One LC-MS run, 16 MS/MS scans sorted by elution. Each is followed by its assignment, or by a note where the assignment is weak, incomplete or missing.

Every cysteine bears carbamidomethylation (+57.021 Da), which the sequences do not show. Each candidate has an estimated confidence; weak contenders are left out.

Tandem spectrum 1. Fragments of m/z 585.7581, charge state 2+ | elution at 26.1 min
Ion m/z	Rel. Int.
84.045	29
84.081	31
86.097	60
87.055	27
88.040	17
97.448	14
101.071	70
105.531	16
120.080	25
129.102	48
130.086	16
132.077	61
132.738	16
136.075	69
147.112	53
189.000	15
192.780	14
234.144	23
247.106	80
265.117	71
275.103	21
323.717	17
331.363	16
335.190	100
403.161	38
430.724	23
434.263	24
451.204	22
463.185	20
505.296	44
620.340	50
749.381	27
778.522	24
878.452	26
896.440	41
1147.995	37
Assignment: NCDEFAVTSK
Chance of being right: 99%
Modified residues: only the fixed ones
Chemical formula: C48H75N13O19S
Error: -0.5 ppm
Observed mass: 1169.502 Da
Assigned peaks:
* 335.190 = y3
* 147.112 = y1
* 129.102 = y1-H2O
* 505.296 = y5
* 896.440 = y8
* 84.081 = immonium K-NH3
* 84.045 = immonium E-H2O
* 87.055 = a1
* 120.080 = immonium F
* 434.263 = y4
* 234.144 = y2
* 88.040 = immonium D
* 130.086 = y1-NH3

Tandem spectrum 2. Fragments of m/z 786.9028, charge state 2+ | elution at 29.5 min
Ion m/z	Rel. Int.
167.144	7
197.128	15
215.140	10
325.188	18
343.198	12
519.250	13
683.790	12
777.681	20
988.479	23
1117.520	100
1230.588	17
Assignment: LTQIENQNLQESR
Chance of being right: 90%
Modified residues: none
Chemical formula: C64H109N21O25
Error: +0.4 ppm
From protein: Uncharacterized protein (GSPATT00018085001, A0DL51)
Observed mass: 1571.791 Da
Assigned peaks:
* 1117.520 = y9
* 988.479 = y8
* 325.188 = b3-H2O
* 1230.588 = y10
* 197.128 = b2-H2O
* 519.250 = y4
* 343.198 = b3
* 215.140 = b2

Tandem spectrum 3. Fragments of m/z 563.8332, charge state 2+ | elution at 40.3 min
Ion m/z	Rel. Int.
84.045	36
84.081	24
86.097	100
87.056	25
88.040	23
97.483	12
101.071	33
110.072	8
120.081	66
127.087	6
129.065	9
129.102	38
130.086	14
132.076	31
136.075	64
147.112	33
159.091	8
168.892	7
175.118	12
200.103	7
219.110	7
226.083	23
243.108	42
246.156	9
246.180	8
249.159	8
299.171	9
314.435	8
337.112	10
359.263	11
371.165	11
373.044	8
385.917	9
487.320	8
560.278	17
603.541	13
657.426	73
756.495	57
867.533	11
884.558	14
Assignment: NQQVGLQLVK
Chance of being right: 99%
Modified residues: none
Chemical formula: C49H87N15O15
Error: +1.1 ppm
From protein: DNA polymerase (GSPATT00008489001, A0CMJ3)
Observed mass: 1125.652 Da
Assigned peaks:
* 86.097 = immonium L/I
* 657.426 = y6
* 756.495 = y7
* 243.108 = b2
* 129.102 = y1-H2O
* 84.045 = immonium Q-NH3
* 101.071 = immonium Q
* 147.112 = y1
* 87.056 = a1
* 84.081 = immonium K-NH3
* 226.083 = b2-NH3
* 884.558 = y8
* 130.086 = y1-NH3
* 867.533 = y8-NH3
* 359.263 = y3
* 371.165 = b3
* 299.171 = internal GLQ
* 487.320 = y4
* 246.180 = y2

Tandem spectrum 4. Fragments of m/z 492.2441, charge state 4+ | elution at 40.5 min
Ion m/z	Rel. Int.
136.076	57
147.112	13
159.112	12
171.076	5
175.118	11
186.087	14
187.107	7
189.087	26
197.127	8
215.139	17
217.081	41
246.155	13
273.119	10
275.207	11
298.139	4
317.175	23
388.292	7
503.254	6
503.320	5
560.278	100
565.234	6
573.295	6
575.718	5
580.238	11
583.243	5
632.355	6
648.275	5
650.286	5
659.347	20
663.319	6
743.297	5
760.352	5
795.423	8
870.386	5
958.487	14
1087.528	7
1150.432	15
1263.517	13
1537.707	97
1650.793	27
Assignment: VSELPDTHEYYEDLKK
Chance of being right: 90%
Modified residues: none
Chemical formula: C88H132N20O31
Error: +5.4 ppm
From protein: Large ribosomal subunit protein uL10-like insertion domain-containing protein (GSPATT00008297001, A0CM01)
Observed mass: 1964.947 Da
Assigned peaks:
* 1537.707 = y12
* 136.076 = immonium Y
* 217.081 = internal SE
* 1650.793 = y13
* 189.087 = internal SE-CO
* 958.487 = y7
* 147.112 = y1
* 159.112 = a2
* 275.207 = y2
* 580.238 = internal PDTHE
* 795.423 = y6
* 187.107 = b2
* 1087.528 = y8
* 388.292 = y3
* 663.319 = y10 2+
* 632.355 = y5
* 743.297 = internal PDTHEY
* 503.320 = y4
* 760.352 = y12-H2O 2+
* 298.139 = b3-H2O

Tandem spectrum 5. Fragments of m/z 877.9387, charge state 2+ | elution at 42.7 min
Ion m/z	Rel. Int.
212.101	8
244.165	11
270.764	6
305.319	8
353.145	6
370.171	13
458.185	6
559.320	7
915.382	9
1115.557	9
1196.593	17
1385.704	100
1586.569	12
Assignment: NPGTPGNTQTVEAPFPK
Chance of being right: 90%
Modified residues: none
Chemical formula: C77H119N21O26
Error: -0.4 ppm
Observed mass: 1753.863 Da
Assigned peaks:
* 1385.704 = y13
* 370.171 = b4
* 244.165 = y2
* 212.101 = b2
* 559.320 = y5
* 353.145 = b4-NH3

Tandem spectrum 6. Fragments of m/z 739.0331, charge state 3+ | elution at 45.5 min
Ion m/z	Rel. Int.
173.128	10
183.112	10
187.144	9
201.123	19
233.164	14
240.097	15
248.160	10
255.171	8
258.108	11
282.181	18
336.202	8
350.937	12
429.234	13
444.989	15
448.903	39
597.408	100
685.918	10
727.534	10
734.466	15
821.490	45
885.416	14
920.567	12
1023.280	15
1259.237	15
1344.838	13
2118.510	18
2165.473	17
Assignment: ISVEQCTNDTM(ox)VSHPLVLR
Chance of being right: 90%
Modified residues: oxidation on M11
Chemical formula: C92H155N27O32S2
Error: +0.1 ppm
Observed mass: 2214.077 Da
Assigned peaks:
* 597.408 = y5
* 201.123 = b2
* 282.181 = b3-H2O
* 240.097 = internal EQ-H2O
* 734.466 = y6
* 885.416 = y15-NH3 2+
* 429.234 = b4
* 920.567 = y8
* 258.108 = internal EQ
* 173.128 = a2
* 183.112 = b2-H2O

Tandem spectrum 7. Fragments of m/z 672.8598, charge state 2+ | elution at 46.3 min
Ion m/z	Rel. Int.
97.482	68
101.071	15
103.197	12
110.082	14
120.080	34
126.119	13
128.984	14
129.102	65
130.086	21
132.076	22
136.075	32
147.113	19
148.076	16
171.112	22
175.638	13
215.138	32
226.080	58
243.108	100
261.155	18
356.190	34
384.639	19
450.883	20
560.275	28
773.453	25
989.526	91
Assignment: NQLTDGSLAALNK
Chance of being right: 90%
Modified residues: none
Chemical formula: C56H97N17O21
Error: +0.4 ppm
From protein: Uncharacterized protein (GSPATT00033178001, A0BXQ8)
Observed mass: 1343.705 Da
Assigned peaks:
* 243.108 = b2
* 989.526 = y10
* 129.102 = y1-H2O
* 226.080 = b2-NH3
* 356.190 = b3
* 215.138 = internal LT
* 773.453 = y8
* 130.086 = y1-NH3
* 147.113 = y1
* 261.155 = y2
* 101.071 = immonium Q

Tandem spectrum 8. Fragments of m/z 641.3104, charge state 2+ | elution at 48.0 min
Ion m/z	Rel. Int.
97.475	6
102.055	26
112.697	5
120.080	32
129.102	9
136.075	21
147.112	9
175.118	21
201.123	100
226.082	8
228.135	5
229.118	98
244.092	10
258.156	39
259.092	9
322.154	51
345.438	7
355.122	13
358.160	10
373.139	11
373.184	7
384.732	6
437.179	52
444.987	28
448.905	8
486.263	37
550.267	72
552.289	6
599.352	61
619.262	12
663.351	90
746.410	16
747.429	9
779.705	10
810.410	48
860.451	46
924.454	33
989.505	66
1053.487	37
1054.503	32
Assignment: VEENFIIDM(ox)R
Chance of being right: 99%
Modified residues: oxidation on M9
Chemical formula: C55H88N14O19S
Error: -0.7 ppm
Observed mass: 1280.606 Da
Assigned peaks:
* 201.123 = a2
* 229.118 = b2
* 663.351 = y5
* 550.267 = y4
* 989.505 = y8-CH4SO
* 599.352 = y5-CH4SO
* 437.179 = y3
* 322.154 = y2
* 810.410 = y6
* 258.156 = y2-CH4SO
* 486.263 = y4-CH4SO
* 1053.487 = y8
* 924.454 = y7
* 120.080 = immonium F
* 102.055 = immonium E
* 175.118 = y1
* 619.262 = b5
* 358.160 = b3
* 244.092 = internal EN
* 259.092 = internal EE
* 226.082 = internal EN-H2O
* 373.184 = y3-CH4SO

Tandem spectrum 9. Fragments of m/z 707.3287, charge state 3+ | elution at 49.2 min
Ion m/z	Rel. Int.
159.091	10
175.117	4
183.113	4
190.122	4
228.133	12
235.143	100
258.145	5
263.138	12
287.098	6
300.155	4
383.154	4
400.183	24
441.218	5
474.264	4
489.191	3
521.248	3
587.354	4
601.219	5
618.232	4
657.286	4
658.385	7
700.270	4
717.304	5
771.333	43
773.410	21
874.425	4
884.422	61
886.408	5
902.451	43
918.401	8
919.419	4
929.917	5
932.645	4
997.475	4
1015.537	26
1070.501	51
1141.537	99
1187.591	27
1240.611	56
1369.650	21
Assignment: YVSDTNAEVAWLNSEHER
Chance of being right: 99%
Modified residues: none
Chemical formula: C91H134N26O33
Error: +1.7 ppm
Observed mass: 2118.964 Da
Assigned peaks:
* 235.143 = a2
* 1141.537 = y9
* 884.422 = y7
* 1240.611 = y10
* 1070.501 = y8
* 771.333 = y6
* 1369.650 = y11
* 228.133 = internal LN
* 263.138 = b2
* 159.091 = immonium W
* 441.218 = y3
* 657.286 = y5
* 175.117 = y1
* 300.155 = internal AEV

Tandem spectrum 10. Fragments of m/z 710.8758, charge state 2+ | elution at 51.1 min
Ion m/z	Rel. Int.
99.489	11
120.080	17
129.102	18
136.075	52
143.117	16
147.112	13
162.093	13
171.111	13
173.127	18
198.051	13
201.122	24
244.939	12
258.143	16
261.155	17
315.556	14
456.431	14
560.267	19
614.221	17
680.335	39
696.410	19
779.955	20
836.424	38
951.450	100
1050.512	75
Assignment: VASLVDGVGSFQNK
Chance of being right: 99%
Modified residues: none
Chemical formula: C62H101N17O21
Error: +0.9 ppm
From protein: Uncharacterized protein (GSPATT00033924001, A0C0Y1)
Observed mass: 1419.737 Da
Assigned peaks:
* 951.450 = y9
* 1050.512 = y10
* 680.335 = y6
* 836.424 = y8
* 201.122 = internal SL
* 173.127 = internal SL-CO
* 129.102 = y1-H2O
* 120.080 = immonium F
* 261.155 = y2
* 258.143 = b3
* 143.117 = a2
* 171.111 = b2
* 147.112 = y1

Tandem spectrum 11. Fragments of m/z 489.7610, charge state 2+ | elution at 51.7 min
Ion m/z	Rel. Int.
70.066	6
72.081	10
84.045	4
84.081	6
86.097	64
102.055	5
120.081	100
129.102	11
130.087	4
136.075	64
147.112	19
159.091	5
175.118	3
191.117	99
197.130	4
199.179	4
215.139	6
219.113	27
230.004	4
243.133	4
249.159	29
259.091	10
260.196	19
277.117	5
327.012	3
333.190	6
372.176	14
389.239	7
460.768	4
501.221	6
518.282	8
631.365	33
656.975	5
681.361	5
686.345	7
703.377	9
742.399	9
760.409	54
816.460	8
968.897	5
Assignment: AFELEELK
Chance of being right: 50%
Lower-ranked matches: AFEIEELK 50%
Observed mass: 977.507 Da
Assigned peaks for the leading candidate:
* 120.081 = immonium F
* 191.117 = a2
* 86.097 = immonium L/I
* 760.409 = y6
* 631.365 = y5
* 219.113 = b2
* 147.112 = y1
* 260.196 = y2
* 372.176 = internal ELE
* 129.102 = y1-H2O
* 259.091 = internal EE
* 742.399 = y6-H2O
* 518.282 = y4
* 389.239 = y3
* 84.081 = immonium K-NH3
* 501.221 = internal ELEE
* 215.139 = internal EL-CO
* 277.117 = internal FE
* 102.055 = immonium E
* 243.133 = internal EL
* 84.045 = immonium E-H2O
* 130.087 = y1-NH3

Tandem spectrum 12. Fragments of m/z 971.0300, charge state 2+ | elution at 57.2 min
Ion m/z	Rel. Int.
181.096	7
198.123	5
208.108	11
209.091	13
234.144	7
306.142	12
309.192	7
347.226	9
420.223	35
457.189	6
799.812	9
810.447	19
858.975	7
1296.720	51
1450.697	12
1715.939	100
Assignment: QPPPPQPQQQIQNILSK
Chance of being right: 90%
Modified residues: none
Chemical formula: C86H141N25O26
Error: -1.3 ppm
From protein: PiggyBac transposable element-derived protein domain-containing protein (GSPATT00012475001, A0D1N4)
Observed mass: 1940.045 Da
Assigned peaks:
* 1715.939 = y15
* 1296.720 = y11
* 420.223 = b4
* 209.091 = b2-NH3
* 306.142 = b3-NH3
* 208.108 = b2-H2O
* 347.226 = y3
* 234.144 = y2
* 198.123 = a2

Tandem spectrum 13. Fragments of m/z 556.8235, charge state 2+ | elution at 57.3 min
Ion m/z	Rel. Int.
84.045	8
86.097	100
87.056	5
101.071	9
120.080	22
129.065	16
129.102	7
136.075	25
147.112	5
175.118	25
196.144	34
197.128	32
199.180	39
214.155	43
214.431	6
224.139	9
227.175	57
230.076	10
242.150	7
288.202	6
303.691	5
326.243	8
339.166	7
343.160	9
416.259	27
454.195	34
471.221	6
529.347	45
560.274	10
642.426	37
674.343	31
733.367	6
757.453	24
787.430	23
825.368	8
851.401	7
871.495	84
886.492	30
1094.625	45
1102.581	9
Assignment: QINDLLQIR
Chance of being right: 99%
Modified residues: none
Chemical formula: C48H85N15O15
Error: -2.3 ppm
From protein: Rieske domain-containing protein (GSPATT00006516001, A0C5F0)
Observed mass: 1111.632 Da
Assigned peaks:
* 86.097 = immonium L/I
* 871.495 = y7
* 529.347 = y4
* 214.155 = a2
* 642.426 = y5
* 454.195 = b4-NH3
* 416.259 = y3
* 175.118 = y1
* 757.453 = y6
* 230.076 = internal ND
* 343.160 = internal IND
* 224.139 = b2-H2O
* 101.071 = a1
* 84.045 = immonium Q-NH3
* 242.150 = b2
* 339.166 = b3-NH3
* 288.202 = y2
* 471.221 = b4
* 87.056 = immonium N
Likely also present: ILVLGLDNAGK, 2+, precursor 556.84. Ions: y1 147.112, b2 227.175, b3 326.243, y7 674.343, y8 787.430, y9 886.492

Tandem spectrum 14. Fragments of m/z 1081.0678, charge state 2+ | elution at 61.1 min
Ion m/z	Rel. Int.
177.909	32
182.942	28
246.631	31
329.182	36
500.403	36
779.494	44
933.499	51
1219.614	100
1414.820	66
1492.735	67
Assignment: LTNLVQCIGTQSAIAQTASGK
Chance of being right: 60%
Observed mass: 2160.121 Da
Assigned peaks:
* 1219.614 = y13
* 1492.735 = y15
* 933.499 = y10
* 329.182 = b3

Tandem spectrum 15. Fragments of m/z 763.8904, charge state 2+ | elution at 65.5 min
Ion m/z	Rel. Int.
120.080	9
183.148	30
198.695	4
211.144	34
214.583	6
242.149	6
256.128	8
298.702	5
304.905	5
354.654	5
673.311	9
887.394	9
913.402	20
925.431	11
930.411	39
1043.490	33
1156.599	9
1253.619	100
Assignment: SSVPLIQEYDFTK
Chance of being right: 90%
Modified residues: none
Chemical formula: C70H107N15O23
Error: -0.1 ppm
From protein: DNA 3'-5' helicase (GSPATT00016096001, A0DDY7)
Observed mass: 1525.766 Da
Assigned peaks:
* 1253.619 = y10
* 930.411 = y7
* 211.144 = internal PL
* 1043.490 = y8
* 183.148 = internal PL-CO
* 120.080 = immonium F
* 673.311 = y5
* 256.128 = b3-H2O
* 242.149 = internal IQ

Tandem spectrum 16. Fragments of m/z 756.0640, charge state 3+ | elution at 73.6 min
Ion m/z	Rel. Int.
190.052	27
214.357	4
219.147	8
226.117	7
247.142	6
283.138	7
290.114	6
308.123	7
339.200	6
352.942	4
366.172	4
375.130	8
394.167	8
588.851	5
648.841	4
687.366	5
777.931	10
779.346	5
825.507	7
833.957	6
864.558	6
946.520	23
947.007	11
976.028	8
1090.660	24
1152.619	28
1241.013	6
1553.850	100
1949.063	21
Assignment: (ac)-M(ox)QGPQIPAVVSIRPFPNSNR
Chance of being right: 90%
Modified residues: acetylation on the N-terminus and oxidation on M1
Chemical formula: C99H160N30O29S
Error: +0.6 ppm
From protein: Chromosome undetermined scaffold_32, whole genome shotgun sequence (KdB1, Q3SD84)
Observed mass: 2265.170 Da
Assigned peaks:
* 1553.850 = y14
* 190.052 = b1
* 946.520 = y17 2+
* 1949.063 = y18
* 375.130 = b3
* 226.117 = internal PQ
* 283.138 = internal QGP
* 833.957 = y15 2+
* 290.114 = a2
* 339.200 = internal PQI

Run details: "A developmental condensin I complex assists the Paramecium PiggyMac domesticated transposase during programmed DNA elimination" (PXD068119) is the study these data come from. This sample is of Paramecium tetraurelia origin. The study asks how the Paramecium PiggyMac (Pgm) domesticated transposase and its PgmL partners are targeted during programmed DNA elimination. Proximity labelling proteomes of Pgm and PgmL4a revealed condensin I subunits, and immunoprecipitations of a developmental condensin tested its physical links to the cleavage machinery. Enzyme: trypsin. Instrument = timsTOF Pro 2.